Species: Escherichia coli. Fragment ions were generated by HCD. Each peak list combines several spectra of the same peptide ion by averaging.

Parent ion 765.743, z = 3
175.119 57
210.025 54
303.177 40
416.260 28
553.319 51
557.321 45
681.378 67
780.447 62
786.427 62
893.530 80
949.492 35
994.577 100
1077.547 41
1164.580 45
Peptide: RMGVITQYQSHTLVQHIQR - very strong, 99%
Explained intensity: 93% | Protein match: Glucose-1-phosphate adenylyltransferase (glgC, P0A6V1) | Protein's organism: Escherichia coli | Order not fixed by the main ion series: R1-I5, T6-Q7
Fragment assignments: 175.119 (y1); 303.177 (y2); 416.260 (y3); 553.319 (y4); 557.321 (b5); 681.378 (y5); 780.447 (y6); 786.427 (b7); 893.530 (y7); 949.492 (b8); 994.577 (y8); 1077.547 (b9); 1164.580 (b10)